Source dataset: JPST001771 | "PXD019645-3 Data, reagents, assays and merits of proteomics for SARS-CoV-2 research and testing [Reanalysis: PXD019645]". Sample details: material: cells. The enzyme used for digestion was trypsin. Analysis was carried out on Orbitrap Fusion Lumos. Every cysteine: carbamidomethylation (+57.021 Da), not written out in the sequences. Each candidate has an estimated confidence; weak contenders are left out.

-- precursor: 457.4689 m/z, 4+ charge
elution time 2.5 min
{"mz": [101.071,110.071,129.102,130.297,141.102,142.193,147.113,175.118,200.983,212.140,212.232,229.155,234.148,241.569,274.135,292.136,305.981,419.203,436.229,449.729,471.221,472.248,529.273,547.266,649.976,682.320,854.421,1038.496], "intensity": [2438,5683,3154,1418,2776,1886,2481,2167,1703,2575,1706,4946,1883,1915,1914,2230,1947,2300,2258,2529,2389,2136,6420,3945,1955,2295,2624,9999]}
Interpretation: HSPPQQNPSSTHGPAER
Probability: 99%
Modified residues: none; Formula: C75H115N27O27; Calculated monoisotopic mass: 1825.8456 Da; Error: +0.5 ppm; Backbone bonds with an ion: 8 of 16; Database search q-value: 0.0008
Assigned peaks: 101.071 is immonium Q, 110.071 is immonium H, 175.118 is y1, 274.135 is b5(2+), 419.203 is b4, 471.221 is y9(2+), 472.248 is y4, 529.273 is y5, 547.266 is b5, 854.421 is y8, 1038.496 is y10